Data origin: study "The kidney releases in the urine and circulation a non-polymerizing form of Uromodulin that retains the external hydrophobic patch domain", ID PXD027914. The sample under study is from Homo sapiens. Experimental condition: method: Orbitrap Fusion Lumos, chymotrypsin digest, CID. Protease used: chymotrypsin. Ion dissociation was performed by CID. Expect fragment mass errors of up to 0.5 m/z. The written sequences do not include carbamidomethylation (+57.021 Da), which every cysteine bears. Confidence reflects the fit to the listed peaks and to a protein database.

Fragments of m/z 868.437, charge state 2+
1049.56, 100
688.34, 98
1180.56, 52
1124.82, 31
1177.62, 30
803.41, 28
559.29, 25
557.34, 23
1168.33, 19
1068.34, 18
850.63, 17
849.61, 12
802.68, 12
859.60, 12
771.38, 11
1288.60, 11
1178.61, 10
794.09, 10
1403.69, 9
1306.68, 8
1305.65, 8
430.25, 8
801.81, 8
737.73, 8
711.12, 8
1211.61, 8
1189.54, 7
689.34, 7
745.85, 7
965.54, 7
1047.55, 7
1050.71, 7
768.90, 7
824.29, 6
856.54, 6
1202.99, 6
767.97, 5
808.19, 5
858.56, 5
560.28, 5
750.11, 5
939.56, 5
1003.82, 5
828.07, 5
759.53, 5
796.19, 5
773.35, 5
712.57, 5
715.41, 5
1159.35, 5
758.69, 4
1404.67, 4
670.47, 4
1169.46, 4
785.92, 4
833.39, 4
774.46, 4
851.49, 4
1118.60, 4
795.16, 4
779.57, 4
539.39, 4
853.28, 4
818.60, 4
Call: LRSSDPDYLAAVDKW
Conf.: 0.99
Cleavages seen: 7 of 14
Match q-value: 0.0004
Taxon: Homo sapiens
Neutral mass: 1734.859 Da
Identified fragments:
y6: 689.34
y8: 965.54
y10: 1177.62
b5: 559.29
b7: 771.38
b9: 1047.55
b10: 1118.60
b11: 1189.54
b12: 1288.60
b13: 1403.69
y3-H2O: 430.25
prec-H2O^2: 859.60
b5+i: 560.28
y10+i: 1178.61
b13+i: 1404.67